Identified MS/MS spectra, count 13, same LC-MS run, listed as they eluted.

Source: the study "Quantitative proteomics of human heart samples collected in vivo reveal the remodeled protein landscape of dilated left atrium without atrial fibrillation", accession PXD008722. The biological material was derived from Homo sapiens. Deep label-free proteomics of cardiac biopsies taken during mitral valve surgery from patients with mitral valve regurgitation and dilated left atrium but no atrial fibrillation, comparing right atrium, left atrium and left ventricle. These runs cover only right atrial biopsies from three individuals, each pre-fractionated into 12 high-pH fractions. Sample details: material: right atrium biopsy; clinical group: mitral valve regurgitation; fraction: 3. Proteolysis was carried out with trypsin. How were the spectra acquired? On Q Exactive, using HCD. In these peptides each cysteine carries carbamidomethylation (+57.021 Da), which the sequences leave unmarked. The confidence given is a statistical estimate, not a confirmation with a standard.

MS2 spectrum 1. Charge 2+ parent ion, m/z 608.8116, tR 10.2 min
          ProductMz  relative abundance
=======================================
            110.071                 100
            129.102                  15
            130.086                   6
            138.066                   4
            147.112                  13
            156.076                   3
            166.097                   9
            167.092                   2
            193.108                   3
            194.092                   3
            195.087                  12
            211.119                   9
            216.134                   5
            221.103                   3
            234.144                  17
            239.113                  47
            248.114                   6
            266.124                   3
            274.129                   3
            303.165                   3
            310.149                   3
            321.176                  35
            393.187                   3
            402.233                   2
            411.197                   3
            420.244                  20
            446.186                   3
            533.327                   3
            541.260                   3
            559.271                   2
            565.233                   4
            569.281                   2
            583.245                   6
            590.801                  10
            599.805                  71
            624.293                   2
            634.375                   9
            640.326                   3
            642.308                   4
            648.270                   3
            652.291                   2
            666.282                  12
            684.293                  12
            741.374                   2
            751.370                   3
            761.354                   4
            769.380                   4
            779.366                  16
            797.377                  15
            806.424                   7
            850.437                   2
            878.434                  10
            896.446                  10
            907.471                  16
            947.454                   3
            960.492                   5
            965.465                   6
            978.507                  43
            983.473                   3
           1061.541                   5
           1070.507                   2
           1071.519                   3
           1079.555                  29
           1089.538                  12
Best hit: HTATGDTIVSSK (99%)
Modifications: none
Cleavages seen: 10 of 11
Precursor neutral mass: 1215.609 Da
Peak labels: 110.07 is H immonium, 129.10 is y1-H2O, 130.09 is y1-NH3, 147.11 is y1, 211.12 is a2, 216.13 is y2-H2O, 221.10 is b2-H2O, 234.14 is y2, 239.11 is b2, 303.17 is y3-H2O, 310.15 is b3, 321.18 is y3, 393.19 is b4-H2O, 402.23 is y4-H2O, 411.20 is b4, 420.24 is y4, 533.33 is y5, 565.23 is b6-H2O, 583.25 is b6, 599.81 is p-H2O^2+, 634.38 is y6, 666.28 is b7-H2O, 684.29 is b7, 769.38 is a8, 779.37 is b8-H2O, 797.38 is b8, 806.42 is y8, 878.43 is b9-H2O, 896.45 is b9, 907.47 is y9, 960.49 is y10-H2O, 965.47 is b10-H2O, 978.51 is y10, 983.47 is b10, 1061.54 is y11-H2O, 1070.51 is b11, 1071.52 is b11 isotope, 1079.56 is y11

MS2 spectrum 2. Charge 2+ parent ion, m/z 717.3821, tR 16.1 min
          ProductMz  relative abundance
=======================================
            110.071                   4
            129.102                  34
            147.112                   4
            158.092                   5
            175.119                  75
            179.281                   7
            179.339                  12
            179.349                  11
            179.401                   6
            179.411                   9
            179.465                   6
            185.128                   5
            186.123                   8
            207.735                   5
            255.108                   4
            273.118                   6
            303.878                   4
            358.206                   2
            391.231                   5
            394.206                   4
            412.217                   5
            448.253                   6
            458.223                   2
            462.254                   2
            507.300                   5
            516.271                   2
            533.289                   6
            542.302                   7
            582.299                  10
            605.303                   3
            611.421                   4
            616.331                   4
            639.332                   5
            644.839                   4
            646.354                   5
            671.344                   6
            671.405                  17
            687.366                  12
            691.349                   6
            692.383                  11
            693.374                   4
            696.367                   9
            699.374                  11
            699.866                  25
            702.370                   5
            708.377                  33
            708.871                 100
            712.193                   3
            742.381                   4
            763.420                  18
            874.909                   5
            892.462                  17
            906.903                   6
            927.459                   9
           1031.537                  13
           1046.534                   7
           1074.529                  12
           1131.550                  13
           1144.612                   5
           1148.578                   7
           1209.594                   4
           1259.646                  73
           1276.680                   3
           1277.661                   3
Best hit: GAGSIREAGGAFGKR (99%)
Modifications: none
Cleavages seen: 8 of 14
Precursor neutral mass: 1432.750 Da
Peak labels: 158.09 is a3, 175.12 is y1, 186.12 is int. GK, 255.11 is b4-H2O, 273.12 is b4, 507.30 is y4, 516.27 is y10-NH3^2+, 542.30 is b6, 616.33 is y12-NH3^2+, 644.84 is y13-NH3^2+, 671.34 is b7, 692.38 is y7, 708.38 is p-H2O^2+, 708.87 is p-NH3^2+, 742.38 is b8, 763.42 is y8, 892.46 is y9, 927.46 is b11, 1031.54 is y10-NH3, 1046.53 is a12, 1074.53 is b12, 1131.55 is b13, 1144.61 is y11-NH3, 1259.65 is b14

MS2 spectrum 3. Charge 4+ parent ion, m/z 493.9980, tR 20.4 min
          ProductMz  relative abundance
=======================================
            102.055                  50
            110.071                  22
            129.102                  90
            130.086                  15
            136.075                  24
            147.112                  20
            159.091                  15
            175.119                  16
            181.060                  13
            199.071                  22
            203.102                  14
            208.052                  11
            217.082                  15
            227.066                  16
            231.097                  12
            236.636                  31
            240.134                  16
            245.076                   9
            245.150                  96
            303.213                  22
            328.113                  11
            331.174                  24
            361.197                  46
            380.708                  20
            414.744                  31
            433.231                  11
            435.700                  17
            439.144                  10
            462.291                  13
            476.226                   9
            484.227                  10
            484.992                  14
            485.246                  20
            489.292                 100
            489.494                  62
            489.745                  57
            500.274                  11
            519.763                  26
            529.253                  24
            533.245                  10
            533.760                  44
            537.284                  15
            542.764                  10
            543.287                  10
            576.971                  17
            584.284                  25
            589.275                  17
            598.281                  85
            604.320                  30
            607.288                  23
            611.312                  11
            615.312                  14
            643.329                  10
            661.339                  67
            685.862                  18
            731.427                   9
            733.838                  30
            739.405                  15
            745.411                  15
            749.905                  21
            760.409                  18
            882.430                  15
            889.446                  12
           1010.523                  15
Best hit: EDTEKERPVEVGDWRK (99%)
Modifications: none
Cleavages seen: 12 of 15
Precursor neutral mass: 1971.963 Da
Peak labels: 102.06 is a1, 129.10 is y1-H2O, 130.09 is y1-NH3, 147.11 is y1, 159.09 is W immonium, 203.10 is int. TE-CO, 217.08 is a2, 227.07 is b2-H2O, 231.10 is int. TE, 236.64 is y3-NH3^2+, 245.08 is b2, 245.15 is y3^2+, 303.21 is y2, 328.11 is b3-H2O, 331.17 is y5^2+, 380.71 is y6^2+, 435.70 is b7-H2O^2+, 484.23 is b8-H2O^2+, 489.29 is y3, 489.49 is p-H2O^4+, 489.75 is p-NH3^4+, 500.27 is y12^3+, 533.76 is b9-H2O^2+, 542.76 is b9^2+, 543.29 is y9^2+, 576.97 is y14^3+, 598.28 is b10-H2O^2+, 604.32 is y4, 607.29 is b10^2+, 615.31 is y15^3+, 643.33 is y5-H2O, 661.34 is y5, 685.86 is y11^2+, 733.84 is b13-H2O^2+, 749.91 is y12^2+, 760.41 is y6, 889.45 is y7

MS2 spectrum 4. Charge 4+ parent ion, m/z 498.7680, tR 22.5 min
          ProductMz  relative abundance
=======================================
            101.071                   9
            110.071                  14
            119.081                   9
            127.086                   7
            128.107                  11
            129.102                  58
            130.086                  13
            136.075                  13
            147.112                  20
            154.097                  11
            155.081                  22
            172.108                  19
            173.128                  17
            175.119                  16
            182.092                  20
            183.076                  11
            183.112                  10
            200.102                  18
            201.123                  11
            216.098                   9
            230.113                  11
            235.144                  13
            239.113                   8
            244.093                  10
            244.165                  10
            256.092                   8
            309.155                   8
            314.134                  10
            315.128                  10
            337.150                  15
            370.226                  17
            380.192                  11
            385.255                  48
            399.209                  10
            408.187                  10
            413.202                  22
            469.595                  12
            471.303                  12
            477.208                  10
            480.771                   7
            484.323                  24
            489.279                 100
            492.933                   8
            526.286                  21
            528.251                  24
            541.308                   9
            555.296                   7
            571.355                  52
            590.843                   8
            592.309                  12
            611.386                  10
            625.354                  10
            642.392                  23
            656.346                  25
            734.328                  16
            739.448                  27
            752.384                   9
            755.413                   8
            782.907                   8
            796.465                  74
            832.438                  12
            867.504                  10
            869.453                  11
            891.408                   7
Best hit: VTQVDGHSSKNDIHTLLK (90%)
Modifications: none
Cleavages seen: 5 of 17
Precursor neutral mass: 1991.043 Da
Peak labels: 101.07 is Q immonium, 110.07 is H immonium, 129.10 is y1-H2O, 130.09 is y1-NH3, 147.11 is y1, 173.13 is a2, 183.11 is b2-H2O, 201.12 is b2, 555.30 is y15^3+, 611.39 is y5, 782.91 is y14^2+, 832.44 is y15^2+
Probable second peptide in the scan: QAGPASVPLR (2+, m/z 498.29): 175.12 is y1, 200.10 is b2, 385.26 is y3, 484.32 is y4, 571.36 is y5, 642.39 is y6, 739.45 is y7, 796.47 is y8, 867.50 is y9

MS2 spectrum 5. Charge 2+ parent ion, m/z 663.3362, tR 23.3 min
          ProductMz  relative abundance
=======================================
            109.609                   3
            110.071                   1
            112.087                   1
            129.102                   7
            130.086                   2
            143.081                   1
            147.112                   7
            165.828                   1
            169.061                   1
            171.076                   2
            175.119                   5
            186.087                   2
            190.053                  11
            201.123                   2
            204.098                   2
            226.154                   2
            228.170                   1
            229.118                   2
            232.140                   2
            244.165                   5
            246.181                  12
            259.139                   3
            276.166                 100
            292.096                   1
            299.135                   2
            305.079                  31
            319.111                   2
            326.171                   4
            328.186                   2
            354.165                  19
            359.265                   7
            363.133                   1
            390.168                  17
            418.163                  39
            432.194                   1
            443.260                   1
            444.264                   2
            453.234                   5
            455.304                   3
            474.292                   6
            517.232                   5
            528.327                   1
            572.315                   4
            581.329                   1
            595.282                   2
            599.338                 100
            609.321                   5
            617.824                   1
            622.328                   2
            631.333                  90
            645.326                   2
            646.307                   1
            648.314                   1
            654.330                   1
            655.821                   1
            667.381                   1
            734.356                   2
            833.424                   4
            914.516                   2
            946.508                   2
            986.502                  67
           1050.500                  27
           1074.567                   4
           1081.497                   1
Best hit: SM[+15.9949]GAIVRGFDTR (90%)
Modifications: oxidation on M2
Cleavages seen: 5 of 11
Precursor neutral mass: 1324.658 Da
Peak labels: 112.09 is R-NH3 immonium, 171.08 is b2-CH4SO, 175.12 is y1, 259.14 is y2-NH3, 276.17 is y2, 292.10 is b3, 299.14 is b4-CH4SO, 363.13 is b4, 595.28 is y5, 631.33 is p-CH4SO^2+, 654.33 is p-H2O^2+, 734.36 is y6-NH3, 833.42 is y7-NH3, 946.51 is y8-NH3, 986.50 is b10-CH4SO, 1050.50 is b10, 1074.57 is y10-NH3

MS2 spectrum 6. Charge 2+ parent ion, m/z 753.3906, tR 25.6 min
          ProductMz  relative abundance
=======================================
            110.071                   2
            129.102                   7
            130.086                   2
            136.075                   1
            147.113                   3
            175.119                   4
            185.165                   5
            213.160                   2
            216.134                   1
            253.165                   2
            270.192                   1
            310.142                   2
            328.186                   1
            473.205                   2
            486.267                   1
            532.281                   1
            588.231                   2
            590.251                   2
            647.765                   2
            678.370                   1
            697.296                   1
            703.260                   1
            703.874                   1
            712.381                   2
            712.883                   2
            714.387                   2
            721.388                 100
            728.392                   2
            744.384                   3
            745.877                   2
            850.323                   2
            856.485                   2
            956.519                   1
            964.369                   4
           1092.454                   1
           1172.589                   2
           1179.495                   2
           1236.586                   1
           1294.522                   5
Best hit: LRSELEM[+15.9949]VSGNVR (90%)
Modifications: oxidation on M7
Cleavages seen: 5 of 12
Precursor neutral mass: 1504.767 Da
Peak labels: 175.12 is y1, 253.17 is b2-NH3, 270.19 is b2, 486.27 is b4, 532.28 is y5, 714.39 is y7-CH4SO, 721.39 is p-CH4SO^2+, 728.39 is b6, 744.38 is p-H2O^2+, 956.52 is y9-CH4SO, 1172.59 is y11-CH4SO, 1236.59 is y11

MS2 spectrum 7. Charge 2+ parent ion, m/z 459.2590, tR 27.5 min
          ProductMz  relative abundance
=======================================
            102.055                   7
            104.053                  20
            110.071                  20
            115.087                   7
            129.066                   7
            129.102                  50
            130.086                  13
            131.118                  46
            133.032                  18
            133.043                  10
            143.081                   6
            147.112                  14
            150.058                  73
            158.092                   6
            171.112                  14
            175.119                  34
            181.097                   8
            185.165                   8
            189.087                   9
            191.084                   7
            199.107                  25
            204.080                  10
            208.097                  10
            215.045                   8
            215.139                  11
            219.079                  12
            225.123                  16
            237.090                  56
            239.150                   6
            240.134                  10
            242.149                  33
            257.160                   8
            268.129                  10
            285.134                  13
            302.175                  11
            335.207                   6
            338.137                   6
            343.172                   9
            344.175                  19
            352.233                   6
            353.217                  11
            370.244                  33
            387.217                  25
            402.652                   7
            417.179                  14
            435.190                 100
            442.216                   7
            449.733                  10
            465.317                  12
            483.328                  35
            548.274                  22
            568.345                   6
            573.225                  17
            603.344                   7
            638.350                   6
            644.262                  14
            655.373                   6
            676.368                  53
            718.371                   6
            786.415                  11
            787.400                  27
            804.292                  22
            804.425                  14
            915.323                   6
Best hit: LQKLPTSM (99%)
Modifications: none
Cleavages seen: 7 of 7
Precursor neutral mass: 916.503 Da
Peak labels: 104.05 is M immonium, 150.06 is y1, 171.11 is int. PT-CO, 181.10 is int. PT-H2O, 189.09 is int. TS, 199.11 is int. PT, 219.08 is y2-H2O, 225.12 is b2-NH3, 237.09 is y2, 242.15 is b2, 257.16 is int. QK, 338.14 is y3, 352.23 is b3-H2O, 353.22 is b3-NH3, 370.24 is b3, 417.18 is y4-H2O, 435.19 is y4, 465.32 is b4-H2O, 483.33 is b4, 548.27 is y5, 676.37 is y6, 786.42 is y7-H2O, 787.40 is y7-NH3, 804.43 is y7

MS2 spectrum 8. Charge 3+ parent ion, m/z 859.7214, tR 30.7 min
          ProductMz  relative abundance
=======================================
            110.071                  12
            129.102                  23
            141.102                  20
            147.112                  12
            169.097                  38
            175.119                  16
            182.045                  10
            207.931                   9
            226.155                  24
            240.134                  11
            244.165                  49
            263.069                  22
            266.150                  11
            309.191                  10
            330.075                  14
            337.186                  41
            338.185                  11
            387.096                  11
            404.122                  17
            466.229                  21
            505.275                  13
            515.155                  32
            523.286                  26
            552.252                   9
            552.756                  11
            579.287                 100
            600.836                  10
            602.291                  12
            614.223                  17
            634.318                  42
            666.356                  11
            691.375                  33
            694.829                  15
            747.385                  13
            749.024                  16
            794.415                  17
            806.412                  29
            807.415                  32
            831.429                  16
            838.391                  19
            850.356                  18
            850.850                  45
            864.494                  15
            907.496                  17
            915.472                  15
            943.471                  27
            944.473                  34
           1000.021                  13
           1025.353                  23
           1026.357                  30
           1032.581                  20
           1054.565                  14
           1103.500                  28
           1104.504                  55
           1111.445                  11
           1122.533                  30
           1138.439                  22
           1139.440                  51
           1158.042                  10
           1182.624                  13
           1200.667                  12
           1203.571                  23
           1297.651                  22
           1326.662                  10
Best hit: DM[+15.9949]APSHCAEHKDQFLQLSQYR (90%)
Modifications: oxidation on M2
Cleavages seen: 10 of 20
Precursor neutral mass: 2576.142 Da
Peak labels: 110.07 is H immonium, 175.12 is y1, 263.07 is b2, 338.19 is y2, 666.36 is y5, 794.42 is y6, 838.39 is p-CH4SO^3+, 907.50 is y7, 1054.57 is y8, 1122.53 is y18^2+, 1158.04 is y19^2+, 1182.62 is y9, 1297.65 is y10

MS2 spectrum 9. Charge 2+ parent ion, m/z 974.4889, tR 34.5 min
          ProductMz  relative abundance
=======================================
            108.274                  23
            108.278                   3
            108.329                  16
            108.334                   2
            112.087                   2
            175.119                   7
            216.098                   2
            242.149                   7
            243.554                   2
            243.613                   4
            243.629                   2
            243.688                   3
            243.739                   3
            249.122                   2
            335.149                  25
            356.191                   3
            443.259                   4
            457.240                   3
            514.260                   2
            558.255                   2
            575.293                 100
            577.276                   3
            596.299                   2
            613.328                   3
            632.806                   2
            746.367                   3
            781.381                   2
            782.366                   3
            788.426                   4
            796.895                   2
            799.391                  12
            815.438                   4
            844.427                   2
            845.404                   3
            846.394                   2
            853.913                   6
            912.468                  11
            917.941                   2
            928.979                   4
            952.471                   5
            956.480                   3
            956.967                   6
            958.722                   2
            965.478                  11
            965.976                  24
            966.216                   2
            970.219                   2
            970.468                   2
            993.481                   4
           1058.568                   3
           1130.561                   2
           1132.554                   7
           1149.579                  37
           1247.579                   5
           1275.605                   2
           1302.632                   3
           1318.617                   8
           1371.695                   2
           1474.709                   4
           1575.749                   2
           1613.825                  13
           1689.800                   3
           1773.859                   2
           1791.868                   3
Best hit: LQNTGVADGYPVRLECR (99%)
Modifications: only the fixed ones
Cleavages seen: 11 of 16
Precursor neutral mass: 1946.963 Da
Peak labels: 112.09 is R-NH3 immonium, 175.12 is y1, 216.10 is int. NT, 242.15 is b2, 335.15 is y2, 356.19 is b3, 457.24 is b4, 514.26 is b5, 575.29 is y9^2+, 577.28 is y4, 596.30 is b6-NH3, 613.33 is b6, 632.81 is y10^2+, 746.37 is y13^2+, 781.38 is b8-H2O, 782.37 is b8-NH3, 796.90 is y14^2+, 799.39 is b8, 845.40 is y15-NH3^2+, 853.91 is y15^2+, 912.47 is y7-NH3, 917.94 is y16^2+, 965.48 is p-H2O^2+, 965.98 is p-NH3^2+, 1132.55 is y9-NH3, 1149.58 is y9, 1247.58 is y10-NH3, 1318.62 is y11-NH3, 1371.70 is b13, 1474.71 is y13-NH3, 1575.75 is y14-NH3, 1613.83 is b15, 1689.80 is y15-NH3, 1773.86 is b16

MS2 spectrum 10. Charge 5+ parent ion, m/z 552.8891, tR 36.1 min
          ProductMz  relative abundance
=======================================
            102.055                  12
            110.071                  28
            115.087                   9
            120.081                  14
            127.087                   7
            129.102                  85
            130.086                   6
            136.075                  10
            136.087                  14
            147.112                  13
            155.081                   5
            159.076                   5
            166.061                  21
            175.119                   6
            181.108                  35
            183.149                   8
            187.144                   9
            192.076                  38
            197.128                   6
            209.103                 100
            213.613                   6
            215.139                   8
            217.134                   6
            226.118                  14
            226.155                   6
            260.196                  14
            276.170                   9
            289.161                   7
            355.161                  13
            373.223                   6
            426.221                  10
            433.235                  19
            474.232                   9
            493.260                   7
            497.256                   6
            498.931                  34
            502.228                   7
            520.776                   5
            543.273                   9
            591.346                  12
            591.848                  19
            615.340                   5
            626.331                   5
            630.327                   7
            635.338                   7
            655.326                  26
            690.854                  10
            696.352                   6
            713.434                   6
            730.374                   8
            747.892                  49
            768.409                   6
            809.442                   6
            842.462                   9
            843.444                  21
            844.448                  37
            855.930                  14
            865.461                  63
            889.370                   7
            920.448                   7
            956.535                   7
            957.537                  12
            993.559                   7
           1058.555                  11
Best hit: AHPFKINLESEPQEFKPIGTAHNR (99%)
Modifications: none
Cleavages seen: 13 of 23
Precursor neutral mass: 2759.409 Da
Peak labels: 102.06 is E immonium, 110.07 is H immonium, 120.08 is F immonium, 159.08 is int. GT, 175.12 is y1, 181.11 is a2, 209.10 is b2, 213.61 is y3^2+, 226.12 is int. PQ, 226.16 is int. KP, 276.17 is int. FK, 289.16 is y2, 355.16 is int. EPQ, 373.22 is int. PFK, 426.22 is y3, 433.24 is y8^2+, 497.26 is y4, 498.93 is y13^3+, 502.23 is int. PQEF, 626.33 is y11-H2O^2+, 630.33 is int. PQEFK, 635.34 is y11^2+, 655.33 is y6, 690.85 is y12-NH3^2+, 713.43 is int. PFKINL, 747.89 is y13^2+, 768.41 is y7, 855.93 is y15^2+, 865.46 is y8, 920.45 is y16^2+, 993.56 is y9

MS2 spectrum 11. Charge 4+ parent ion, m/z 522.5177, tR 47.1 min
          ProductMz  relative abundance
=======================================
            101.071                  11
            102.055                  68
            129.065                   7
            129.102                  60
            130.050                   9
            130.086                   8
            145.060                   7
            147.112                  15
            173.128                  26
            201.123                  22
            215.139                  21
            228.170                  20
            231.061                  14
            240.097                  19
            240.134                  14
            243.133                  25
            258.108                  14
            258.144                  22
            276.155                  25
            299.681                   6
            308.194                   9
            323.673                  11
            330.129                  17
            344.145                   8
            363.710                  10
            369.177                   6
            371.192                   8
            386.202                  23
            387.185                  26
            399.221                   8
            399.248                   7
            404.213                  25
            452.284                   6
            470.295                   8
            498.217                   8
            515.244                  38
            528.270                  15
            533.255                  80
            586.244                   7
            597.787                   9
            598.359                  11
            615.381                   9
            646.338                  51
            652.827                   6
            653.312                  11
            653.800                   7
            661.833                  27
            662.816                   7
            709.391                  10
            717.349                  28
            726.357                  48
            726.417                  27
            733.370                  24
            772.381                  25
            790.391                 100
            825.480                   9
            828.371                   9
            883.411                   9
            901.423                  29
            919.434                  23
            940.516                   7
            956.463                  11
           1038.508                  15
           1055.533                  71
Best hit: VKLEQQVDDLEGSLEQEK (99%)
Modifications: none
Cleavages seen: 15 of 17
Precursor neutral mass: 2086.042 Da
Peak labels: 101.07 is Q immonium, 102.06 is E immonium, 129.10 is y1-H2O, 130.09 is y1-NH3, 145.06 is int. GS, 147.11 is y1, 173.13 is int. SL-CO, 201.12 is int. SL, 215.14 is int. LE-CO, 228.17 is b2, 231.06 is int. DD, 240.10 is int. EQ-H2O, 243.13 is int. LE, 258.11 is int. EQ, 258.14 is y2-H2O, 276.16 is y2, 299.68 is b5^2+, 323.67 is y5^2+, 330.13 is int. VDD, 344.15 is int. DDL, 363.71 is b6^2+, 371.19 is int. LEQ, 386.20 is y3-H2O, 387.19 is y3-NH3, 404.21 is y3, 452.28 is b4-H2O, 470.30 is b4, 515.24 is y4-H2O, 528.27 is b9^2+, 533.26 is y4, 598.36 is b5, 646.34 is y5, 709.39 is b6-NH3, 726.42 is b6, 733.37 is y6, 772.38 is y7-H2O, 790.39 is y7, 825.48 is b7, 901.42 is y8-H2O, 919.43 is y8, 940.52 is b8, 1038.51 is b9-NH3, 1055.53 is b9

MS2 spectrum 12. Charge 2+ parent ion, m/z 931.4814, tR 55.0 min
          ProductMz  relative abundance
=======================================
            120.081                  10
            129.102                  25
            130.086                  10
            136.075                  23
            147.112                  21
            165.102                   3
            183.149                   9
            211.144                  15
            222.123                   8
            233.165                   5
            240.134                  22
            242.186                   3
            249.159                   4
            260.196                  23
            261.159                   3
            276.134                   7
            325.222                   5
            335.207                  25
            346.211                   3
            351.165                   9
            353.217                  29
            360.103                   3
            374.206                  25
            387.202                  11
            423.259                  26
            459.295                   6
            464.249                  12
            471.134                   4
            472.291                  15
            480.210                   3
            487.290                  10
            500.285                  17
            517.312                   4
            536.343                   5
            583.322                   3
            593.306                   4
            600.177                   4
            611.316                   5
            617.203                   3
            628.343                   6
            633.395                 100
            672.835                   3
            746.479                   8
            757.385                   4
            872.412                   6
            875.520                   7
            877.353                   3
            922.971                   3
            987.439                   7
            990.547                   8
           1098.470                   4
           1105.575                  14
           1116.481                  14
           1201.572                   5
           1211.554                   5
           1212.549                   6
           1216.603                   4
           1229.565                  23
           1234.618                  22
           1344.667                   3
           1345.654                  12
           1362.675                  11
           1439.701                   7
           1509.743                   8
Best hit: [-17.0265]-QKLFQEDDEIPLYLK (99%)
Modifications: cyclisation to pyroglutamate on the N-terminus
Cleavages seen: 13 of 14
Precursor neutral mass: 1860.948 Da
Peak labels: 120.08 is F immonium, 129.10 is y1-H2O, 130.09 is y1-NH3, 136.08 is Y immonium, 147.11 is y1, 183.15 is int. IP-CO, 211.14 is int. IP, 222.12 is b2-H2O, 233.17 is int. LF-CO, 240.13 is b2, 242.19 is y2-H2O, 260.20 is y2, 261.16 is int. LF, 276.13 is int. FQ, 325.22 is a3, 335.21 is b3-H2O, 353.22 is b3, 360.10 is int. EDD, 374.21 is int. PLY, 423.26 is y3, 472.29 is a4, 487.29 is int. IPLY, 500.29 is b4, 517.31 is int. KLFQ, 536.34 is y4, 611.32 is b5-NH3, 628.34 is b5, 633.40 is y5, 672.84 is y11-H2O^2+, 746.48 is y6, 757.39 is b6, 872.41 is b7, 875.52 is y7, 922.97 is p-NH3^2+, 987.44 is b8, 990.55 is y8, 1098.47 is b9-H2O, 1105.58 is y9, 1116.48 is b9, 1201.57 is a10, 1211.55 is b10-H2O, 1212.55 is b10-NH3, 1216.60 is y10-H2O, 1229.57 is b10, 1234.62 is y10, 1344.67 is y11-H2O, 1345.65 is y11-NH3, 1362.68 is y11, 1439.70 is b12, 1509.74 is y12

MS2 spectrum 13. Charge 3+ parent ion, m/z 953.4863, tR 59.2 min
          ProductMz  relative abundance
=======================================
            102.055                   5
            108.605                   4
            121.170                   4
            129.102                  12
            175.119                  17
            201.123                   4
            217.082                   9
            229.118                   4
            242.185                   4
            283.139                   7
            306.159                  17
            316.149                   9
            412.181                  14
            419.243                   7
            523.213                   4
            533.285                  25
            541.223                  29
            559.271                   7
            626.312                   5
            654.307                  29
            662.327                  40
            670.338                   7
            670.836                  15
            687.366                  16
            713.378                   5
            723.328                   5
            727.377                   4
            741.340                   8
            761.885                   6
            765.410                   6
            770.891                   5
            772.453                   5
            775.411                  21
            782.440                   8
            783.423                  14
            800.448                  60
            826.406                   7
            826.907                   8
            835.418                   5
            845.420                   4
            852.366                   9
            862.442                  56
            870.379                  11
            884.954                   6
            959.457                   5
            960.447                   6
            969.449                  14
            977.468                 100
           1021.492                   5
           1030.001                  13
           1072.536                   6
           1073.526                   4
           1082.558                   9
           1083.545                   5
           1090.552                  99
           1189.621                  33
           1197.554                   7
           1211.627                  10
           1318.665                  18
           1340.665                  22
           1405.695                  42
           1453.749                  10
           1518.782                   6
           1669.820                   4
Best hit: LKTTENIPGGAEEISEVLDSLENLMR (98%)
Modifications: none
Cleavages seen: 17 of 25
Precursor neutral mass: 2857.437 Da
Peak labels: 102.06 is E immonium, 175.12 is y1, 201.12 is int. IS, 217.08 is int. SE, 229.12 is int. EV, 242.19 is b2, 283.14 is int. PGGA, 306.16 is y2, 316.15 is int. SEV, 412.18 is int. PGGAE, 419.24 is y3, 533.29 is y4, 541.22 is int. PGGAEE, 662.33 is y5, 670.34 is b6-NH3, 670.84 is b13^2+, 687.37 is b6, 727.38 is b14^2+, 761.89 is b15-H2O^2+, 770.89 is b15^2+, 772.45 is a7, 775.41 is y6, 782.44 is b7-H2O, 783.42 is b7-NH3, 800.45 is b7, 826.41 is b16-H2O^2+, 826.91 is b16-NH3^2+, 835.42 is b16^2+, 845.42 is y7-NH3, 862.44 is y7, 884.95 is b17^2+, 959.46 is y8-H2O, 960.45 is y8-NH3, 977.47 is y8, 1021.49 is y19-NH3^2+, 1030.00 is y19^2+, 1072.54 is y9-H2O, 1073.53 is y9-NH3, 1090.55 is y9, 1189.62 is y10, 1211.63 is b12, 1318.67 is y11, 1340.67 is b13, 1405.70 is y12, 1453.75 is b14, 1518.78 is y13, 1669.82 is b16